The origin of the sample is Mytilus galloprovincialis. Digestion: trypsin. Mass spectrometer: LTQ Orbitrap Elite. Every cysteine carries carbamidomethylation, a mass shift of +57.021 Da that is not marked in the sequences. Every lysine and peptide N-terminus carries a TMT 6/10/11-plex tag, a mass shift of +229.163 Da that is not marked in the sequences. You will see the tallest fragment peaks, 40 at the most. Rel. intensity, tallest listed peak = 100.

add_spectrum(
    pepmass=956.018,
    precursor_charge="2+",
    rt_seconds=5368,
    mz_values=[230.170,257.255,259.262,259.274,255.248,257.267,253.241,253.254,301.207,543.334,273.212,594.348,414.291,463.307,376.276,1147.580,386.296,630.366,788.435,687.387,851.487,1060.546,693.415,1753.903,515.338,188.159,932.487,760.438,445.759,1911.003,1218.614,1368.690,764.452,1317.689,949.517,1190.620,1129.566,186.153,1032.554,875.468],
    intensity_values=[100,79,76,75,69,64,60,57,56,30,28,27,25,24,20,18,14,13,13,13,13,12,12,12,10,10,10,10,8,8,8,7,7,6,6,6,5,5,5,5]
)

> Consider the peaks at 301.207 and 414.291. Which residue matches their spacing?
A gap of 113.084 fits leucine or isoleucine (L/I), residue mass 113.084.

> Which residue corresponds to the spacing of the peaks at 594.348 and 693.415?
The gap amounts to 99.067; the matching residue is valine (V) at residue mass 99.068.

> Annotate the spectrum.
376.276 y1 +K, 463.307 y2 +S, 594.348 y3 +M, 693.415 y4 +V, 764.452 y5 +A, 851.487 y6 +S, 1368.690 y12, 301.207 b1 +A, 414.291 b2 +I, 543.334 b3 +E, 630.366 b4 +S, 687.387 b5 +G, 788.435 b6 +T, 875.468 b7 +S, 932.487 b8 +G, 1060.546 b9 +Q, 1147.580 b10 +S, 1218.614 b11 +A, 1317.689 b12 +V, 1129.566 b10-H2O, 273.212 a1, 386.296 a2, 515.338 a3, 760.438 a6, 1032.554 a9, 1190.620 a11, 230.170 intact tag

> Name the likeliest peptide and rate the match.
AIESGTSGQSAVMSK
How sure: near certain
Alternatives: none found

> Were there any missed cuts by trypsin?
Missed sites: 0.

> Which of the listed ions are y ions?
y1, y2, y3, y4, y5, y6 and y12.

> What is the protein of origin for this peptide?
NADH dehydrogenase [ubiquinone] 1 alpha subcomplex subunit 7 (MGAL_10B045738, A0A8B6BVV8), residues 54 to 68.